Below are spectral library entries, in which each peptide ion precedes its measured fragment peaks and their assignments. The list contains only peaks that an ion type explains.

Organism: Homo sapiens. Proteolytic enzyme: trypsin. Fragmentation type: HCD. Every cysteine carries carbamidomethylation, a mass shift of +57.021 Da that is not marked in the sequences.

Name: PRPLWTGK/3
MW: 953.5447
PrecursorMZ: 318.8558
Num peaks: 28
112.087 4 Imm-R-NH3
127.585 2 b2++
129.103 43 y1-H2O
130.086 24 y1-NH3
147.113 31 y1
159.077 3 internal-TG
159.092 100 Imm-W
183.149 14 internal-PL-CO
186.124 10 y2-H2O
187.108 4 y2-NH3
204.135 41 y2
211.144 5 internal-PL
237.135 5 b2-NH3
237.621 8 y4-NH3++
254.161 47 b2
287.171 4 y3-H2O
305.182 45 y3
325.692 4 b5++
351.203 2 y6++
351.214 5 b3
397.224 3 internal-PLW
429.253 8 y7++
436.303 30 a4
464.298 47 b4
491.261 11 y4
553.325 3 internal-RPLW
622.386 4 a5
650.378 7 b5
How sure: secure